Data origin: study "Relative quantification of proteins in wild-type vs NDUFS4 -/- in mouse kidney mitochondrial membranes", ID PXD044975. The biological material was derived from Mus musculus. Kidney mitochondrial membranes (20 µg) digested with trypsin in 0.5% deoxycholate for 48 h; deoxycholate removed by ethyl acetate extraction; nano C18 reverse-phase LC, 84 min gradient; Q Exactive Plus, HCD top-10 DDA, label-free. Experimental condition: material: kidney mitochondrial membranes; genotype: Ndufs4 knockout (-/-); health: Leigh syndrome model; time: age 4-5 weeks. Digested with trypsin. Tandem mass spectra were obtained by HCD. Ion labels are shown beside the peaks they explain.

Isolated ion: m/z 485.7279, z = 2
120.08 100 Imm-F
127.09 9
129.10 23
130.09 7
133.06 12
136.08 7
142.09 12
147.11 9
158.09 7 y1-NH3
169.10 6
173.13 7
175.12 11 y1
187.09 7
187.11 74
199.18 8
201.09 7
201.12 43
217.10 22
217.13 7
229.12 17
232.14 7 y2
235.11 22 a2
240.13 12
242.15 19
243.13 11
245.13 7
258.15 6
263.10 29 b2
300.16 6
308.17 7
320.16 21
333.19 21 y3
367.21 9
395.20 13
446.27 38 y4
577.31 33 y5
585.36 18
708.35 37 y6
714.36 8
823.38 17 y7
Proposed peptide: FDMMLTGR [99%]
Elemental formula: C41H67N11O12S2
Theoretical neutral mass: 969.4412 Da
Error: +0.0 ppm
Bond coverage: 7 of 7
Source protein: Trifunctional enzyme subunit alpha, mitochondrial (Hadha, Q8BMS1)
Species: Mus musculus
Termini: one end was not made by the enzyme
Residues the ladder does not order: none